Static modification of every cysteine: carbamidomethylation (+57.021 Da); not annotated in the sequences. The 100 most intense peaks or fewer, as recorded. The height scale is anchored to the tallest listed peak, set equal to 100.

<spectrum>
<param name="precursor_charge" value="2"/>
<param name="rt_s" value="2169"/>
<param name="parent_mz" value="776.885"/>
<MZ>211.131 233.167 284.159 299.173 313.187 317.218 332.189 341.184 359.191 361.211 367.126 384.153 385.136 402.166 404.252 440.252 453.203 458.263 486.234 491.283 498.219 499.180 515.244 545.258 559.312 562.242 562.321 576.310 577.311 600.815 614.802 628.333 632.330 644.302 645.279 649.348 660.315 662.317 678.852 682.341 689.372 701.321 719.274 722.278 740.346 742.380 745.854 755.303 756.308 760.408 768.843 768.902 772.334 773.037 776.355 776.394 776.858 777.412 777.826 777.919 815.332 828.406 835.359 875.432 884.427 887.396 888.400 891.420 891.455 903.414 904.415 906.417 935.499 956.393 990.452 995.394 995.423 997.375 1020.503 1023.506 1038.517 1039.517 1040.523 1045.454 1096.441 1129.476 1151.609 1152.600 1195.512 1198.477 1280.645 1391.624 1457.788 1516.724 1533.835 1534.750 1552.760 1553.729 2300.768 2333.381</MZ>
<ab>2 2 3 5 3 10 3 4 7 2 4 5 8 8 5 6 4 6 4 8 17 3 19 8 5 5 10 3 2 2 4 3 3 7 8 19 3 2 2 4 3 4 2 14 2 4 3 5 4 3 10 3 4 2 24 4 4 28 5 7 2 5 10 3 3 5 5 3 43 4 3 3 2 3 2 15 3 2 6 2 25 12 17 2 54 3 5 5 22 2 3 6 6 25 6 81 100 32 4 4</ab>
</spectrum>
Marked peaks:
- 317.218: y3 +GIK
- 404.252: y4 +S
- 491.283: y5 +S
- 562.321: y6 +A
- 649.348: y7 +S
- 891.455: y9 +NQ
- 1038.517: y10 +F
- 1151.609: y11 +L
- 576.310: y11^2+
- 1280.645: y12 +E
- 402.166: b4
- 515.244: b5 +L
- 662.317: b6 +F
- 632.330: y7-NH3
- 1020.503: y10-H2O
- 384.153: b4-H2O
- 385.136: b4-NH3
- 498.219: b5-NH3
- 644.302: b6-H2O
- 645.279: b6-NH3
- 887.396: b8-NH3
- 1045.454: b10-NH3
- 1552.760: p
- 888.400: b8-NH3 M+1
- 1039.517: y10 M+1
Peptide candidates:
- QGSELFNQSASSGIK [99%]
Modifications: none
Formula: C65H105N19O25
Calculated monoisotopic mass: 1551.7529 Da
Intensity explained: 38%
Order not shown by the fragments: Q1-S3, N7-Q8, G13-K15

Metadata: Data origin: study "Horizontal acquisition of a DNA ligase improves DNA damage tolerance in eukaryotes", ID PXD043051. The sample originates from Adineta vaga. Conditions of this sample: material: whole animal soluble protein extract. The proteins underwent trypsin digestion. The instrument used was timsTOF Pro.